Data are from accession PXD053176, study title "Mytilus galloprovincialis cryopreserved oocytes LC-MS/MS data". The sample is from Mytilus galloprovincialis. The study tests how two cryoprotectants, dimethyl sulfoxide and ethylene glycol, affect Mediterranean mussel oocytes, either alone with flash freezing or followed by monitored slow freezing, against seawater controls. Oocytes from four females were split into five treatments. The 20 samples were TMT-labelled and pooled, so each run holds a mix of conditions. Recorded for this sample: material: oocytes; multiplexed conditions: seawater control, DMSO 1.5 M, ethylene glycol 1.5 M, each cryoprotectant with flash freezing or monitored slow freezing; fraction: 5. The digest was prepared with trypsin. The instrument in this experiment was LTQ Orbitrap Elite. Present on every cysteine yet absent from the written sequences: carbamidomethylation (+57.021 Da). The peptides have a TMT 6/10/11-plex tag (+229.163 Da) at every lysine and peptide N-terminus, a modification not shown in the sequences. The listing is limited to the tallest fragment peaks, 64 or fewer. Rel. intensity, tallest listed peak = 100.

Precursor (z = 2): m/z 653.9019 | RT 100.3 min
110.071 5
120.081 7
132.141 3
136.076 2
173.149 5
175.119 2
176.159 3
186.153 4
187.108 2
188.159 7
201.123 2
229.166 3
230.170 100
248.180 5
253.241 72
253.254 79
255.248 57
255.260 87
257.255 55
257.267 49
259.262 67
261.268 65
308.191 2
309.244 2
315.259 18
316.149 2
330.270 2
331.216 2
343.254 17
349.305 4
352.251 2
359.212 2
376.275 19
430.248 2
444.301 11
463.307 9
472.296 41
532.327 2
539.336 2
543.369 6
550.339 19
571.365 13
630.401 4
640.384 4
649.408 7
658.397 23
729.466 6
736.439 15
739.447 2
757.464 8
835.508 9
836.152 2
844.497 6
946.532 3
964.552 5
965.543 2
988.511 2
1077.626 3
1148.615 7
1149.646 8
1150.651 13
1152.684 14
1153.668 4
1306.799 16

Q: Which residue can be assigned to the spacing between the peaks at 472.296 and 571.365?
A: The gap equals 99.069 and corresponds to valine (V), which has a residue mass of 99.068.

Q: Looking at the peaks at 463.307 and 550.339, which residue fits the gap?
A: That is a gap of 87.032, so it matches serine (S) (residue mass 87.032).

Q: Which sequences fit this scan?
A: LEVSVSSK
Estimated confidence: secure, 99%

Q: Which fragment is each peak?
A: 376.275 [y1]; 463.307 [y2]; 550.339 [y3]; 649.408 [y4]; 736.439 [y5]; 835.508 [y6]; 964.552 [y7]; 343.254 [b1]; 472.296 [b2]; 571.365 [b3]; 658.397 [b4]; 757.464 [b5]; 844.497 [b6]; 532.327 [y3-18]; 946.532 [y7-18]; 640.384 [b4-18]; 739.447 [b5-18]; 315.259 [a1]; 444.301 [a2]; 543.369 [a3]; 630.401 [a4]; 729.466 [a5]; 1306.799 [p]; 316.149 [internal-EVS]; 230.170 [cleaved tag]

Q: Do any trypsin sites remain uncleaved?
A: Missed cleavages: none.